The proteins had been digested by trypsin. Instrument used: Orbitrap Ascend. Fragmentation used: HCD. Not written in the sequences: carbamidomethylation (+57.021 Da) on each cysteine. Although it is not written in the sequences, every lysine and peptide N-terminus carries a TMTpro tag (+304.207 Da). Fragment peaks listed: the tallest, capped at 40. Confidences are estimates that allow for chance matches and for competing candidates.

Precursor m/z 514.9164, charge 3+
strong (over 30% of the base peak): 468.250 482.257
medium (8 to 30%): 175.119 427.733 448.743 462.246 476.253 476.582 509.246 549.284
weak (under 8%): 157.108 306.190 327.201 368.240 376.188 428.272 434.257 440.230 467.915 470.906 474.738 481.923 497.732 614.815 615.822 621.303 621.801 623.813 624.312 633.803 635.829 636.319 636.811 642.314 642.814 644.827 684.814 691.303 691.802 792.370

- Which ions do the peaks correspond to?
  175.119	y1 +R
428.272	y3 +PR
376.188	y5^2 +RS[+79.9663]
497.732	y7^2 +QD
434.257	b1 +E
549.284	b2 +D
792.370	b4 +QD
474.738	b5^2 +R
684.814	b8^2 +S[+79.9663]PR
157.108	y1-18
327.201	y5-98^2
448.743	y7-98^2
635.829	b8-98^2
482.257	precursor-98^3

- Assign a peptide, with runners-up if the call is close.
  EDQDRS[+79.9663]PRR (firm)

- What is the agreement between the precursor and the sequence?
  The calculated m/z equals 514.9164; accordingly, the error equals +0.1 ppm.

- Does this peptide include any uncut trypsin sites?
  Uncut after R5 and R8; total 2.

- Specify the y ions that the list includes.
  y1, y3, y5 and y7.